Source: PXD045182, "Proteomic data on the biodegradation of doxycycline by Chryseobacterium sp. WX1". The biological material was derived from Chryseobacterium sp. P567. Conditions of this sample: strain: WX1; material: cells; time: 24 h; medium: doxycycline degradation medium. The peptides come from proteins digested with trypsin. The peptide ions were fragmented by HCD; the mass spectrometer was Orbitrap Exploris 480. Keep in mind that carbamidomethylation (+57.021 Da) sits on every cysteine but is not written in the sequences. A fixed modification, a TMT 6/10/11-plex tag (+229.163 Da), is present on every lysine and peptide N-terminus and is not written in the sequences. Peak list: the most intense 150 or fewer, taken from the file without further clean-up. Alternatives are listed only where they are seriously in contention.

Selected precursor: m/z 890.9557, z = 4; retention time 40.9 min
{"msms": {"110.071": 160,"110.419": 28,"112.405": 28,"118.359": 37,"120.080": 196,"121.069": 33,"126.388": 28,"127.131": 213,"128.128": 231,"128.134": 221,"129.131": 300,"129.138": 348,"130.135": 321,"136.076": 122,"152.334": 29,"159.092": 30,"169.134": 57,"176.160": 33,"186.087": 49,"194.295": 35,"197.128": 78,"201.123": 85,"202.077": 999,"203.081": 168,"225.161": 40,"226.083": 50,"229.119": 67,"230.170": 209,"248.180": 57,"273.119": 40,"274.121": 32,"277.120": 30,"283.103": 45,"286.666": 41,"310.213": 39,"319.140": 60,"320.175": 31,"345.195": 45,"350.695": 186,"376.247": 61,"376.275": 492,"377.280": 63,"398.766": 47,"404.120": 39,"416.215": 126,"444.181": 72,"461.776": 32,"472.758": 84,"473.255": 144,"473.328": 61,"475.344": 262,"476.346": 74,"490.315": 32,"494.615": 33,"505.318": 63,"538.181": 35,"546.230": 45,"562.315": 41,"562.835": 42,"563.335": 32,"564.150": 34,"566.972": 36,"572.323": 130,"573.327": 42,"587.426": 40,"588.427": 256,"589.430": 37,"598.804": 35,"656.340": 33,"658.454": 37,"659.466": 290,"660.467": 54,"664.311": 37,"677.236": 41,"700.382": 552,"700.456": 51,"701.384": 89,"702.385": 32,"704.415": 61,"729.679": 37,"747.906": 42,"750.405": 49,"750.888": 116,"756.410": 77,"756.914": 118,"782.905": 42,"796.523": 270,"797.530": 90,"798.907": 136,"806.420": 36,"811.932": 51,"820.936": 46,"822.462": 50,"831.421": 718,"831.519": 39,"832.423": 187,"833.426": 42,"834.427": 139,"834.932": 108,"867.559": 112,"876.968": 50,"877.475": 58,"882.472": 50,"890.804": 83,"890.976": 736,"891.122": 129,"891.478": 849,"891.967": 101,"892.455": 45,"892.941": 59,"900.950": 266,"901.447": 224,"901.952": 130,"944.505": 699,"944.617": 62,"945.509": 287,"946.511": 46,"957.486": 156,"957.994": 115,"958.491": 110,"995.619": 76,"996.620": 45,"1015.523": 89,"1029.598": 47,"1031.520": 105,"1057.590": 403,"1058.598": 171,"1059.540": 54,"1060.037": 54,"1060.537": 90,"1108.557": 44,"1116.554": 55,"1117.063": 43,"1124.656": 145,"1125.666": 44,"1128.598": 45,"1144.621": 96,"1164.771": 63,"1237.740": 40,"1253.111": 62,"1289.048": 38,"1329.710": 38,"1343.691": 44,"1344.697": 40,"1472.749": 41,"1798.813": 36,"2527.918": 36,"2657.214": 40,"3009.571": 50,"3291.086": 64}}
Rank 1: NEVQMLISGQNGFICENCIEQAHAIVK (confidence 99%)
Mods: only the fixed ones | Precursor error: -1.5 ppm | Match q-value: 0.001
Peaks accounted for: 376.275 is y1, 475.344 is y2, 588.427 is y3, 659.466 is y4, 796.523 is y5, 398.766 is y5(2+), 867.559 is y6, 995.619 is y7, 1124.656 is y8, 562.835 is y8(2+), 1237.740 is y9, 756.410 is y11(2+), 820.936 is y12(2+), 900.950 is y13(2+), 957.486 is y14(2+), 1059.540 is y16(2+), 1116.554 is y17(2+), 473.255 is b2, 572.323 is b3, 700.382 is b4, 831.421 is b5, 944.505 is b6, 1057.590 is b7, 1144.621 is b8, 1329.710 is b10, 747.906 is y11-NH3(2+), 811.932 is y12-H2O(2+), 1029.598 is a7, 186.087 is GQ internal, 201.123 is IS internal, 229.119 is EV internal, 273.119 is SGQ internal, 274.121 is IC internal, 319.140 is NGF internal, 404.120 is CEN internal, 564.150 is CENC internal, 110.071 is H immonium, 120.080 is F immonium, 230.170 is intact tag, 127.131 is reporter, 128.128 is reporter, 128.134 is reporter, 129.131 is reporter, 129.138 is reporter, 130.135 is reporter, 377.280 is y1 13C, 476.346 is y2 13C, 563.335 is y8(2+) 13C, 573.327 is b3 13C, 589.430 is y3 13C, 660.467 is y4 13C, 701.384 is b4 13C, 702.385 is b4 13C2, 756.914 is y11(2+) 13C, 797.530 is y5 13C, 832.423 is b5 13C, 833.426 is b5 13C2, 901.447 is y13(2+) 13C, 901.952 is y13(2+) 13C2, 945.509 is b6 13C, 946.511 is b6 13C2, 957.994 is y14(2+) 13C, 958.491 is y14(2+) 13C2, 996.620 is y7 13C, 1058.598 is b7 13C, 1060.037 is y16(2+) 13C, 1060.537 is y16(2+) 13C2, 1117.063 is y17(2+) 13C, 1125.666 is y8 13C